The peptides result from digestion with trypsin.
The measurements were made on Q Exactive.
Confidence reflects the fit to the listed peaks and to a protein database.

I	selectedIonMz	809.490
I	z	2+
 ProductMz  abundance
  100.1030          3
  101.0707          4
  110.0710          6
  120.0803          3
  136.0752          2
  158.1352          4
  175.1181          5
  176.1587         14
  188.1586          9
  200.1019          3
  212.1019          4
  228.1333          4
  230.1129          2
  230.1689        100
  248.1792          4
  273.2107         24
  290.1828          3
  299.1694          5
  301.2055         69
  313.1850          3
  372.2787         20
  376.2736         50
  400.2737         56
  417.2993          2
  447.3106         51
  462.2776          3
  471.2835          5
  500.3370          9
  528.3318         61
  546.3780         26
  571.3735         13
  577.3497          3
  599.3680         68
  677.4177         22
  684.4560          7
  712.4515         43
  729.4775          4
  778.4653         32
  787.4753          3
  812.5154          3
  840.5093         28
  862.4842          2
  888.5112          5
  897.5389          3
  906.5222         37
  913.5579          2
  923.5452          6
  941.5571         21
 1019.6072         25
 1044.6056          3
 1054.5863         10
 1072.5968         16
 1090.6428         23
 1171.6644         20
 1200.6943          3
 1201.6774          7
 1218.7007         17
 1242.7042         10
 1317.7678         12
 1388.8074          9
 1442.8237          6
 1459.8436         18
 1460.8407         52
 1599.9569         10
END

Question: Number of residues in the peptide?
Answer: Residue count: 11.

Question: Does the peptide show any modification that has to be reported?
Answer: Yes. Modification list: a TMT 6/10/11-plex tag on the N-terminus and a TMT 6/10/11-plex tag on K11.

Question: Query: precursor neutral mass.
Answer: Neutral mass = 2 × (m/z − 1.00728) = 1616.965 Da.

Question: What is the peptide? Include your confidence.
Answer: [TMT6plex]-AVQAIQTMVAK[TMT6plex] [very strong, 99%]

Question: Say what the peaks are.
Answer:
- immonium Q, 101.0707
- internal QA, 200.1019
- internal QT-H2O, 212.1019
- internal VQ, 228.1333
- internal QT, 230.1129
- intact tag, 230.1689
- a1, 273.2107
- internal VQA, 299.1694
- b1, 301.2055
- internal QAI, 313.1850
- a2, 372.2787
- y1, 376.2736
- b2, 400.2737
- y2, 447.3106
- a3, 500.3370
- b3, 528.3318
- y3, 546.3780
- a4, 571.3735
- b4, 599.3680
- y4, 677.4177
- a5, 684.4560
- b5, 712.4515
- y5, 778.4653
- a6, 812.5154
- b6, 840.5093
- y6-H2O, 888.5112
- y6, 906.5222
- a7, 913.5579
- b7-H2O, 923.5452
- b7, 941.5571
- y7, 1019.6072
- a8, 1044.6056
- b8-H2O, 1054.5863
- b8, 1072.5968
- y8, 1090.6428
- b9, 1171.6644
- y9-H2O, 1200.6943
- y9-NH3, 1201.6774
- y9, 1218.7007
- b10, 1242.7042
- y10, 1317.7678

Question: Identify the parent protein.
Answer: VWFA domain-containing protein (NEMVEDRAFT_v1g222619, A8DUP6), residues 69 to 79; number of other genes with the same peptide: 1.

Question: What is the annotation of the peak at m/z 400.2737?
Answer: The signal at m/z 400.2737 corresponds to b2, namely the first 2 residues (AV), charge 1+.

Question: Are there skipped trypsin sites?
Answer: There are none.